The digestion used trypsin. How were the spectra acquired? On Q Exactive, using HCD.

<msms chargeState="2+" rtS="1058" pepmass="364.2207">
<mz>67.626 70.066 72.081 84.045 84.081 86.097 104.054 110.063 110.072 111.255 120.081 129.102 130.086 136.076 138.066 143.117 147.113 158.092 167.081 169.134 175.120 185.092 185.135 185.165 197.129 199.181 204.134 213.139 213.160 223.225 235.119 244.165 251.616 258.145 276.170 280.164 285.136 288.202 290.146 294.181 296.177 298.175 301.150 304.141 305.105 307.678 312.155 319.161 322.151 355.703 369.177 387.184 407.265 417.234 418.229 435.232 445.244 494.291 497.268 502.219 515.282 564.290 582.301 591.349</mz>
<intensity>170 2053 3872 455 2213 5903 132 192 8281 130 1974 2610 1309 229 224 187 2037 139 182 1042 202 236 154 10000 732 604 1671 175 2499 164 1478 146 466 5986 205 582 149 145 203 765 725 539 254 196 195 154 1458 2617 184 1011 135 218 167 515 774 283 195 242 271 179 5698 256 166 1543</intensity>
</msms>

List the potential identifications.
VLPVDGK
Reliability: very high

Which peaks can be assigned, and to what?
  70.066 imm P
  72.081 imm V
  84.081 imm K-NH3
  86.097 imm L/I
  129.102 y1-H2O
  130.086 y1-NH3
  147.113 y1
  169.134 int PV-CO
  185.165 a2
  197.129 int PV
  204.134 y2
  213.160 b2
  258.145 y5^2+
  301.150 y3-H2O
  312.155 int PVD
  319.161 y3
  355.703 parent-NH3^2+
  369.177 int PVDG
  418.229 y4
  497.268 y5-H2O
  515.282 y5

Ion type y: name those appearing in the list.
y1, y2, y3, y4 and y5.

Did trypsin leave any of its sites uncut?
No, none.

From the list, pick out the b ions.
b2.